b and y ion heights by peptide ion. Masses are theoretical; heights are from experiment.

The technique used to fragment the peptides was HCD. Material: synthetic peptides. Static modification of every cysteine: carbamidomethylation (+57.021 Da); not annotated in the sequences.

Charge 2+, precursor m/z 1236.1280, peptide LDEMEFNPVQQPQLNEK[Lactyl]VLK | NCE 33
* [147.113, 203] = y1
* [229.118, 167] = b2
* [260.197, 118] = y2
* [358.161, 278] = b3
* [489.201, 78] = b4
* [559.381, 141] = y4
* [618.244, 133] = b5
* [688.424, 73] = y5
* [802.467, 191] = y6
* [879.355, 93] = b7
* [915.551, 119] = y7
* [1140.662, 999] = y9
* [1268.721, 190] = y10
* [1396.779, 108] = y11
* [1495.848, 101] = y12
* [1592.901, 450] = y13
* [1706.944, 85] = y14

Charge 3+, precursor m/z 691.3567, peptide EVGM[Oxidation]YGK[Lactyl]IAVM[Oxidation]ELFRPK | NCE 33
* [147.113, 586] = y1
* [229.118, 335] = b2
* [244.166, 706] = y2
* [286.140, 325] = b3
* [400.267, 384] = y3
* [547.335, 645] = y4
* [660.419, 478] = y5
* [789.462, 761] = y6
* [820.447, 999] = y13 2+
* [922.476, 467] = y15 2+
* [936.497, 625] = y7
* [1035.566, 431] = y8
* [1106.603, 993] = y9
* [1219.687, 513] = y10

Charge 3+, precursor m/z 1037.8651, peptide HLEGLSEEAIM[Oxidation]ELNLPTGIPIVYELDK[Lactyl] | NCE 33
* [110.071, 336] = y1 2+
* [251.150, 351] = b2
* [540.272, 269] = b10 2+
* [550.298, 260] = b5
* [637.330, 227] = b6
* [739.351, 336] = y5
* [766.373, 233] = b7
* [838.419, 235] = y6
* [895.416, 570] = b8
* [966.453, 999] = b9
* [1048.556, 680] = y8
* [1079.537, 962] = b10
* [1226.572, 404] = b11
* [1416.762, 490] = y12

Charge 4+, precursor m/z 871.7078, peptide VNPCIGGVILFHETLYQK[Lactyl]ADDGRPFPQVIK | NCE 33
* [147.113, 519] = y1
* [214.119, 870] = b2
* [260.197, 299] = y2
* [359.265, 117] = y3
* [521.314, 447] = y9 2+
* [578.827, 147] = y10 2+
* [584.377, 197] = y5
* [641.308, 263] = b6
* [683.365, 136] = y17 3+
* [772.066, 206] = y19 3+
* [835.947, 138] = y14 2+
* [917.478, 256] = y15 2+
* [967.515, 532] = y25 3+
* [1005.210, 383] = y26 3+
* [1024.544, 322] = y17 2+
* [1041.620, 135] = y9
* [1089.066, 343] = y18 2+
* [1107.075, 222] = b19 2+
* [1156.647, 153] = y10
* [1157.595, 999] = y19 2+
* [1231.129, 326] = y20 2+
* [1250.612, 126] = b22 2+
* [1287.671, 370] = y21 2+
* [1344.213, 167] = y22 2+
* [1450.769, 320] = y25 2+

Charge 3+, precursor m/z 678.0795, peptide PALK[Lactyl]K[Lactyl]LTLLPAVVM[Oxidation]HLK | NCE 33
* [147.113, 157] = y1
* [169.097, 168] = b2
* [260.197, 63] = y2
* [282.181, 71] = b3
* [341.710, 135] = b5 2+
* [397.256, 124] = y3
* [398.252, 98] = b6 2+
* [448.776, 240] = b7 2+
* [455.763, 515] = y8 2+
* [482.297, 163] = b4
* [643.360, 145] = y5
* [682.413, 335] = b5
* [742.428, 210] = y6
* [795.497, 277] = b6
* [813.465, 86] = y7
* [896.545, 268] = b7
* [910.518, 999] = y8
* [1009.629, 121] = b8
* [1122.713, 89] = b9

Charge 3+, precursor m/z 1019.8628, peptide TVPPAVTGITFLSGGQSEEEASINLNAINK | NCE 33
* [147.113, 296] = y1
* [201.123, 423] = b2
* [261.156, 999] = y2
* [298.176, 76] = b3
* [374.240, 375] = y3
* [445.277, 457] = y4
* [466.266, 368] = b5
* [559.320, 490] = y5
* [565.334, 138] = b6
* [672.404, 250] = y6
* [786.447, 994] = y7
* [836.488, 205] = b9
* [899.531, 379] = y8
* [986.563, 859] = y9
* [1057.600, 751] = y10
* [1084.604, 548] = b11
* [1186.643, 365] = y11
* [1197.688, 149] = b12
* [1315.685, 332] = y12
* [1444.728, 116] = y13
* [1531.760, 225] = y14

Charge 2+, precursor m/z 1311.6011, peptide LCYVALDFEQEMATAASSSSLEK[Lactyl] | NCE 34
* [348.177, 441] = y2
* [461.261, 157] = y3
* [548.293, 435] = y4
* [562.278, 157] = y11 2+
* [635.325, 476] = y5
* [722.357, 531] = y6
* [809.389, 999] = y7
* [880.426, 888] = y8
* [951.463, 719] = y9
* [1052.511, 757] = y10
* [1111.513, 74] = b9
* [1123.548, 649] = y11
* [1254.588, 668] = y12
* [1368.614, 575] = b11
* [1383.631, 342] = y13
* [1511.689, 168] = y14
* [1640.732, 262] = y15
* [1787.800, 178] = y16
* [1902.827, 178] = y17

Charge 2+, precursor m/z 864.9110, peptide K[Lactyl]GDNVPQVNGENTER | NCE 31
* [175.119, 106] = y1
* [258.145, 176] = b2
* [304.162, 35] = y2
* [373.172, 106] = b3
* [405.209, 93] = y3
* [487.215, 249] = b4
* [519.252, 82] = y4
* [523.747, 7] = y9 2+
* [541.267, 177] = b10 2+
* [572.273, 102] = y10 2+
* [586.283, 309] = b5
* [621.807, 12] = y11 2+
* [648.295, 5] = y5
* [683.336, 4] = b6
* [705.316, 53] = y6
* [736.342, 29] = y13 2+
* [811.394, 14] = b7
* [819.359, 110] = y7
* [910.463, 12] = b8
* [918.428, 59] = y8
* [1024.506, 1] = b9
* [1046.486, 39] = y9
* [1143.539, 999] = y10
* [1242.607, 30] = y11
* [1356.650, 4] = y12
* [1471.677, 7] = y13
* [1528.699, 6] = y14